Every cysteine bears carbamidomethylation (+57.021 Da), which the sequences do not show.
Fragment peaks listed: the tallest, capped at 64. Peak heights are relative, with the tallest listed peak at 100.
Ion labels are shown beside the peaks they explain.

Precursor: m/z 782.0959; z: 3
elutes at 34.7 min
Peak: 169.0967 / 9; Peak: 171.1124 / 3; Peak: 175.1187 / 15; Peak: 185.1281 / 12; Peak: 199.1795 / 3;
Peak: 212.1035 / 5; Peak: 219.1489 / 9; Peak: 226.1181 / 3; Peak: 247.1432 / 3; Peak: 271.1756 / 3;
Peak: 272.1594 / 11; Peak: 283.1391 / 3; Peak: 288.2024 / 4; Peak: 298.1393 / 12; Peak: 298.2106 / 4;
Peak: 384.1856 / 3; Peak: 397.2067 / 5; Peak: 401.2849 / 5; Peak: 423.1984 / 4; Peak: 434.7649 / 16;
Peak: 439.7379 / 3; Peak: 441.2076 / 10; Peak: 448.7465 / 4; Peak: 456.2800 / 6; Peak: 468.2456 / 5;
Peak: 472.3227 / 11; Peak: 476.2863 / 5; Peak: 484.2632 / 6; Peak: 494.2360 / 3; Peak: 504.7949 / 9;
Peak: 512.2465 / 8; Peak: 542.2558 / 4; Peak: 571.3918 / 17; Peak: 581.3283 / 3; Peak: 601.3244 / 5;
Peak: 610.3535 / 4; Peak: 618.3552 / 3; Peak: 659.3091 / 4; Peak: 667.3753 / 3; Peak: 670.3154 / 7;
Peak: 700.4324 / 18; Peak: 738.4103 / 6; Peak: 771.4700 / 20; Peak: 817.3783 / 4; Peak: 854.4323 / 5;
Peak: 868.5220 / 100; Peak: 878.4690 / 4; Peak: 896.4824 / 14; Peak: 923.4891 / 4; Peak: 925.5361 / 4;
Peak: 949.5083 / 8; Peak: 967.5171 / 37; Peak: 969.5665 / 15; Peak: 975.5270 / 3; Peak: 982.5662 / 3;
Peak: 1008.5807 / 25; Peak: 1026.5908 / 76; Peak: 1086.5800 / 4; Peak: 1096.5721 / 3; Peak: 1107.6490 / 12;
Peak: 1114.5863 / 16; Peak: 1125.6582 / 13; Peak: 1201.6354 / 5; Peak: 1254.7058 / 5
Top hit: unknown

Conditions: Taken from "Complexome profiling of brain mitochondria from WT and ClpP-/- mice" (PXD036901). Material from Mus musculus was analysed. Brain mitochondria solubilised with digitonin, blue native PAGE (3-18% gradient), lanes cut into equal slices, in-gel trypsin digestion; nanoLC C18 on Q Exactive Plus, data-dependent acquisition. The protease used was trypsin. The technique used to fragment the peptides was HCD.